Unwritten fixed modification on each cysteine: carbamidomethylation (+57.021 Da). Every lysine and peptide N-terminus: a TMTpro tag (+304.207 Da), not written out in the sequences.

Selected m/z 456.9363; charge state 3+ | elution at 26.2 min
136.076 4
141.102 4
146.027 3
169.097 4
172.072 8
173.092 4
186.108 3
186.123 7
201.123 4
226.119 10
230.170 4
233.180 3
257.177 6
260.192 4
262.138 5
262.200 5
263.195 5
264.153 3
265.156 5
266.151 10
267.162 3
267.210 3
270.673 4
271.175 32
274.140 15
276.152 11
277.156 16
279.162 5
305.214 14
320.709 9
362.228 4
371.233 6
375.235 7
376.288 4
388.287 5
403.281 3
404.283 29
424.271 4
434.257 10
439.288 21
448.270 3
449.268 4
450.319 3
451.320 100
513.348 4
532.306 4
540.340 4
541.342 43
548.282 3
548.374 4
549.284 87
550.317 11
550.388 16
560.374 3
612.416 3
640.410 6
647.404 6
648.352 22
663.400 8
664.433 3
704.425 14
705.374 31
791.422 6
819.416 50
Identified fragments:
451.320: y1
550.388: y2
664.433: y3
434.257: b1
549.284: b2
648.352: b3
705.374: b4
819.416: b5
647.404: y3-17
704.425: y4-17
791.422: a5
172.072: int GN
305.214: intact tag
Match: EDVGNVK
How sure: secure
Calculated monoisotopic mass: 1367.7906 Da | Mass error: -2.6 ppm | Matched intensity: 49% | Bond coverage: 6 of 6 | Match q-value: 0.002 | From protein: Tubulin--tyrosine ligase-like protein 12 (Ttll12, Q3UDE2) | Residues the ladder does not order: none

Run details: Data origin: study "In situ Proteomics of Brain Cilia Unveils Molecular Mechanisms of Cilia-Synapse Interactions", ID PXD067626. Species sampled: Mus musculus. Digested with trypsin. Fragmentation = HCD.